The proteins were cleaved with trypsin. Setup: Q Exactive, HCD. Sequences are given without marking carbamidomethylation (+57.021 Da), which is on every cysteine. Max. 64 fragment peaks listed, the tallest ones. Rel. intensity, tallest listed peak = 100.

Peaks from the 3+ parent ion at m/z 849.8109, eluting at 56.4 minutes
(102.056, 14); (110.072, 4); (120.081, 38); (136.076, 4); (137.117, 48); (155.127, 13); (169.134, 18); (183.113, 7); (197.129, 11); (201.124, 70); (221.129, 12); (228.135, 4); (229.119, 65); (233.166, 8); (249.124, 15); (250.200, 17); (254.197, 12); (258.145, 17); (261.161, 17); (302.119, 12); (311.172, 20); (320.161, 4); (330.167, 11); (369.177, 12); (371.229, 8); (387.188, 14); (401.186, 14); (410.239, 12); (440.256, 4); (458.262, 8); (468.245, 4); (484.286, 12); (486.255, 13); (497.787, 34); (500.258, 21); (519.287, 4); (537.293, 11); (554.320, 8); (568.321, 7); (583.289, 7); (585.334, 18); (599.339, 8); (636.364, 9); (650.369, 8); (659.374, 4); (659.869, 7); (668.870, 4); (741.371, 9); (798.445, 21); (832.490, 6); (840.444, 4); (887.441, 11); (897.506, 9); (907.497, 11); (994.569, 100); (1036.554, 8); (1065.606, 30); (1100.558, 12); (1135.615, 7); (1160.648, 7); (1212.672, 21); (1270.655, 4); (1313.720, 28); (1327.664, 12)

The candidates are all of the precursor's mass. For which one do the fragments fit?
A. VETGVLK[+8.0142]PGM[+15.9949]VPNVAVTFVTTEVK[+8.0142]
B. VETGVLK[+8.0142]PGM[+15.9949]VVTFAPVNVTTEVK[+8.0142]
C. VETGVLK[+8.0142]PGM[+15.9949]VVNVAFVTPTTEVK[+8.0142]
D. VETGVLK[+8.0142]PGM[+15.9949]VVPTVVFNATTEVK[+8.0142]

B
The b and y ion matches total 13 for A, 19 for B, 14 for C and 14 for D.

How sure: 0.95
Interpreted peaks: 102.056 [E immonium] | 120.081 [F immonium] | 137.117 [y1-H2O] | 155.127 [y1] | 169.134 [int PV-CO] | 197.129 [int PV] | 201.124 [a2] | 221.129 [int TF-CO] | 229.119 [b2] | 249.124 [int TF] | 250.200 [int LK[+8.0142]] | 254.197 [y2] | 258.145 [int TGV] | 302.119 [int PGM[+15.9949]] | 311.172 [int PVN] | 320.161 [int TFA] | 330.167 [b3] | 369.177 [b4-H2O] | 371.229 [int TGVL] | 387.188 [b4] | 401.186 [int PGM[+15.9949]V] | 410.239 [int PVNV] | 440.256 [y8-H2O++] | 458.262 [a5] | 468.245 [b5-H2O] | 484.286 [y4] | 486.255 [b5] | 497.787 [y9++] | 500.258 [int PGM[+15.9949]VV] | 568.321 [b11++] | 585.334 [y5] | 599.339 [b6] | 659.374 [b13-H2O++] | 659.869 [b13-NH3++] | 798.445 [y7] | 897.506 [y8] | 994.569 [y9] | 1036.554 [b10] | 1065.606 [y10] | 1135.615 [b11] | 1212.672 [y11] | 1313.720 [y12]